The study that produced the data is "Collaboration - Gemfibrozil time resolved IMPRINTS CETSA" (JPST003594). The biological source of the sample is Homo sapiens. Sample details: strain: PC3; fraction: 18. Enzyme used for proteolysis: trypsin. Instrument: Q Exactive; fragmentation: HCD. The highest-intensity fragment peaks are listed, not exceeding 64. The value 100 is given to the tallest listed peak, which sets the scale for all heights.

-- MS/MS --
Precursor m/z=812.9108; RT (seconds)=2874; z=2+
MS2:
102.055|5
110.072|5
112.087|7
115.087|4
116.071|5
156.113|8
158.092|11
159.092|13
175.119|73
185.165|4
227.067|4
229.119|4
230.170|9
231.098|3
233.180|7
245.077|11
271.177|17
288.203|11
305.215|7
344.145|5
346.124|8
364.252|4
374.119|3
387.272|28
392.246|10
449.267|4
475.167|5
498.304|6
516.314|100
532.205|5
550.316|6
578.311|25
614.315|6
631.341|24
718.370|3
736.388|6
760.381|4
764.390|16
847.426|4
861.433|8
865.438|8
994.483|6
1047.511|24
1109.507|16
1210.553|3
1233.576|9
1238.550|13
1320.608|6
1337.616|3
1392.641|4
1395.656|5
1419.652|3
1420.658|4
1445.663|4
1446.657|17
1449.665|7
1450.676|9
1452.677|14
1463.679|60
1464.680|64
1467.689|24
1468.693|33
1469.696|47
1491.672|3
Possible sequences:
- [TMTpro]-SGEWTEDEVLR (99%)
Modified residues: a TMTpro tag on the N-terminus
Elemental formula: C64[13C]7H110N16[15N]2O25
Calculated mass: 1623.8065 Da
Precursor mass error: +0.3 ppm
Explained intensity: 60%
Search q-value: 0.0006
Protein's organism: Homo sapiens
Precursor neutral mass: 1623.807 Da
Order not shown by the fragments: none
Assignments: [(102.055, "E immonium"), (112.087, "R-NH3 immonium"), (158.092, "y1-NH3"), (159.092, "W immonium"), (175.119, "y1"), (227.067, "int. ED-H2O"), (229.119, "int. EV"), (231.098, "int. TE"), (245.077, "int. ED"), (271.177, "y2-NH3"), (288.203, "y2"), (305.215, "tag ion"), (344.145, "int. DEV"), (346.124, "int. TED"), (364.252, "a1"), (374.119, "int. EDE"), (387.272, "y3"), (392.246, "b1"), (449.267, "b2"), (475.167, "int. TEDE"), (498.304, "y4-H2O"), (516.314, "y4"), (532.205, "int. WTED"), (550.316, "a3"), (578.311, "b3"), (614.315, "y5-NH3"), (631.341, "y5"), (760.381, "y6"), (764.390, "b4"), (847.426, "b5-H2O"), (861.433, "y7"), (865.438, "b5"), (994.483, "b6"), (1047.511, "y8"), (1109.507, "b7"), (1210.553, "a8"), (1233.576, "y10"), (1238.550, "b8"), (1337.616, "b9")]